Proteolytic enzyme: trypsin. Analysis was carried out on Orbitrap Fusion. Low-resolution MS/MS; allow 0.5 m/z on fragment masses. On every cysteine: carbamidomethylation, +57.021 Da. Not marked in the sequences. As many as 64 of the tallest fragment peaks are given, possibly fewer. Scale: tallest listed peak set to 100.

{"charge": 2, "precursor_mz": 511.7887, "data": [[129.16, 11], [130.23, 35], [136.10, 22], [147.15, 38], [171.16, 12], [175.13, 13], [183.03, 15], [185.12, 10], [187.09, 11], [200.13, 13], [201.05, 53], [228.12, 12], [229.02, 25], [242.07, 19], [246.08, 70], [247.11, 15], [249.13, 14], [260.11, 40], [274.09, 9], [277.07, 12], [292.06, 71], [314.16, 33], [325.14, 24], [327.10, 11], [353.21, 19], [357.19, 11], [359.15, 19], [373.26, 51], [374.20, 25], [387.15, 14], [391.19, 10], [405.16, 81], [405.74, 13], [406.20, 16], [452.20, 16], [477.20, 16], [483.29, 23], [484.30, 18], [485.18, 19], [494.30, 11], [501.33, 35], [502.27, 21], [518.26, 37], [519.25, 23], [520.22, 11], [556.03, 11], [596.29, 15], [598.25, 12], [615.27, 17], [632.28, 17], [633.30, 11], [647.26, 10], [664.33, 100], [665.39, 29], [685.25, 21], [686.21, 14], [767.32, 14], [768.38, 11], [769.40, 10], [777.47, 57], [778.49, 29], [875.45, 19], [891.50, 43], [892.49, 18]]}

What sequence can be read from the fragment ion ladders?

The precursor appears at m/z 511.7887 with charge 2+; its neutral mass is 1021.563 Da.

y ladder from the C-terminus, baseline water + proton = 19.018:
y1 147.15: +128.13 = K/Q
y2 260.11: +112.96 = L/I
y3 373.26: +113.15 = L/I
y4 501.33: +128.07 = K/Q
y5 664.33: +163.00 = Y
y6 777.47: +113.14 = L/I
y7 891.50: +114.03 = N
From the final y ion to the full peptide (MH+): 131.07 = M

The b series is read from the N-terminus and starts from a proton (1.007):
b2 246.08: +245.07 = a gap (could be M + N, in either order)
b3 359.15: +113.07 = L/I

The matched sequence, MNIYQILK, has a theoretical mass of 1021.563 Da. Caveat: nothing in these steps tells L from I or K from Q.

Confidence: 99%
Fragment matches:
136.10,imm. Y
147.15,y1
228.12,b2-H2O
229.02,b2-NH3
246.08,b2
260.11,y2
359.15,b3
373.26,y3
501.33,y4
632.28,b5-H2O
664.33,y5
665.39,y5 iso1
777.47,y6
778.49,y6 iso1
891.50,y7
892.49,y7 iso1